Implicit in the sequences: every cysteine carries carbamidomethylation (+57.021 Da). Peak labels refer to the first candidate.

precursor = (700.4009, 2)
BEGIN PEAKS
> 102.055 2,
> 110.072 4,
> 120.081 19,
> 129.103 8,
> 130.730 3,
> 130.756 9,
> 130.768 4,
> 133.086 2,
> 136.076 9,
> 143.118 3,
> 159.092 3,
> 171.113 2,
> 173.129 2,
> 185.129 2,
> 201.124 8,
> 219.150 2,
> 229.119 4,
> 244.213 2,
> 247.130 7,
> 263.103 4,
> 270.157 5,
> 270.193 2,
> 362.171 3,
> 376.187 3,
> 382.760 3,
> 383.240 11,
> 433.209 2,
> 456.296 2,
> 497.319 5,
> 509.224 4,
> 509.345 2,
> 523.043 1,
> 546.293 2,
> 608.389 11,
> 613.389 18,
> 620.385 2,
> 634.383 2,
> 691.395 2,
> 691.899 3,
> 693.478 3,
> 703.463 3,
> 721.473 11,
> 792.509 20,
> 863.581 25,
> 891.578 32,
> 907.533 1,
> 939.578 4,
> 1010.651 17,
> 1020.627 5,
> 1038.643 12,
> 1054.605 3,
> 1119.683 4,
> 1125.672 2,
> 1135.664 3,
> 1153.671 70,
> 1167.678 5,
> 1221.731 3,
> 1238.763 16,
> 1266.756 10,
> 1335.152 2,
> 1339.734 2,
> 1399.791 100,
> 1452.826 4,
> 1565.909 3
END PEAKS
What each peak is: {"247.130": "y2 +LD", "509.224": "y4 +FD", "270.157": "b2 +(ac)-AR", "383.240": "b3 +L", "608.389": "b5 +PK", "721.473": "b6 +L", "792.509": "b7 +A", "891.578": "b8 +V", "1038.643": "b9 +F", "1153.671": "b10 +D", "1266.756": "b11 +L", "229.119": "y2-H2O", "703.463": "b6-H2O", "1020.627": "b9-H2O", "1135.664": "b10-H2O", "693.478": "a6", "863.581": "a8", "1010.651": "a9", "1125.672": "a10", "1238.763": "a11", "691.395": "parent-H2O++", "1399.791": "parent", "143.118": "internal AV-CO", "171.113": "internal AV", "185.129": "internal LA", "263.103": "internal FD", "270.193": "internal RL", "362.171": "internal VFD", "376.187": "internal FDL", "433.209": "internal AVFD", "509.345": "internal PKLAV", "120.081": "imm. F"}
Suggested sequence: (ac)-ARLPKLAVFDLD
Estimated confidence: 99%
Runners-up: n/a
Modifications: acetylation on the N-terminus | Formula: C65H106N16O18 | Share of listed intensity explained: 77% | Protein: Magnesium-dependent phosphatase 1 (MDP1, Q86V88) | Protein positions: 2-13 | Protein's organism: Homo sapiens | Precursor neutral mass: 1398.787 Da | Residues whose order the peaks leave open: A1-R2, P4-K5

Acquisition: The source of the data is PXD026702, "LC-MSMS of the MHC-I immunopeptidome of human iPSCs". Species of origin: Homo sapiens. Recorded for this sample: strain: Fibro-iPSC; material: cells; treatment: untreated; extract: MHC class I immunoprecipitation (W6/32). Data were acquired on peptides that had not been treated with a protease. Acquisition instrument: Q Exactive HF.